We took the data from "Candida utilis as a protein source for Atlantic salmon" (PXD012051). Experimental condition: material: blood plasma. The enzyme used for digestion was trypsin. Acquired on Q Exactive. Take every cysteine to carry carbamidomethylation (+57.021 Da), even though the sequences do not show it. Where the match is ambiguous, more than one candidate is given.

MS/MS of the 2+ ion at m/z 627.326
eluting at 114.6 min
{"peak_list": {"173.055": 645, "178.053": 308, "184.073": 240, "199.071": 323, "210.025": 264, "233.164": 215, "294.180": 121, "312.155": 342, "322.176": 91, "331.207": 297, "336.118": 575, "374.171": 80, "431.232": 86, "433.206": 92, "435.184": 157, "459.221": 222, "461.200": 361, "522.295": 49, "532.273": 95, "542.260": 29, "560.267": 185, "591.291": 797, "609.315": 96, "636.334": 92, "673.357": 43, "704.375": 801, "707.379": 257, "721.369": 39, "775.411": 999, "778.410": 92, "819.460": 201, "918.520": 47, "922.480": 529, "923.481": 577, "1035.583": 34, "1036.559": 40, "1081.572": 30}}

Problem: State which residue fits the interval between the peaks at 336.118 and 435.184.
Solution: The match is valine (V): gap 99.066, residue mass 99.068.

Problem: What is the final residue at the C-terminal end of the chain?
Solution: K = lysine.

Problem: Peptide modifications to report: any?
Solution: Yep: carbamylation on the N-terminus.

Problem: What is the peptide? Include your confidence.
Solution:
1) (carb)-EYVLPSFEVK, probability 90%

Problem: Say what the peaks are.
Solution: 173.055 b1 | 336.118 b2 | 819.460 y7 | 435.184 b3 | 609.315 y5 | 522.295 y4 | 918.520 y8 | 1081.572 y9